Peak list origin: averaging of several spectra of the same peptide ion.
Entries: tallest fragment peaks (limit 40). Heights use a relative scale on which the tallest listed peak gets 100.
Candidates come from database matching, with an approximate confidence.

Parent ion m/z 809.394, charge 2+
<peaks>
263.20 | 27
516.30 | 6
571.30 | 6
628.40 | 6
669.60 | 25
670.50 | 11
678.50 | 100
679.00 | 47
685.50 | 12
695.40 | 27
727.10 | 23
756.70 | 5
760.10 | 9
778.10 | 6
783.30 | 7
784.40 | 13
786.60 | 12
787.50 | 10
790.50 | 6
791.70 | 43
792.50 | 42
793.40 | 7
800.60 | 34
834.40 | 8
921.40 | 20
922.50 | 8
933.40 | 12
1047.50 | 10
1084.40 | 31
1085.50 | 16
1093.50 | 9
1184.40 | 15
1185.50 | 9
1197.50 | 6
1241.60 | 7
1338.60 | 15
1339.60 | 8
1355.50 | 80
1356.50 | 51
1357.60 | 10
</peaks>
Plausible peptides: {"VYGTIYHVNHGNPF": "near certain, 99%"}
PTMs: none; Formula: C76H104N20O20; Monoisotopic mass: 1616.7736 Da; From protein: Glycine N-acyltransferase (Glyat, Q5PQT3); Species: Rattus norvegicus
What each peak is: 263.20 [y2 or b2], 516.30 [b5-H2O], 571.30 [y5], 678.50 [y12(2+) or b12(2+)], 685.50 [y6], 727.10 [b13(2+)], 760.10 [y13(2+)], 784.40 [y7], 800.60 [precursor-H2O(2+)], 834.40 [b7], 921.40 [y8], 922.50 [y8+i], 933.40 [b8], 1047.50 [b9], 1084.40 [y9], 1085.50 [y9+i], 1184.40 [b10], 1185.50 [b10+i], 1197.50 [y10], 1241.60 [b11], 1338.60 [b12-NH3 or y12-NH3], 1355.50 [y12], 1356.50 [y12+i]

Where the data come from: The specimen is from Rattus norvegicus. Fragmentation mode: CID. Fragments were measured at unit resolution, so match them within 0.5 m/z.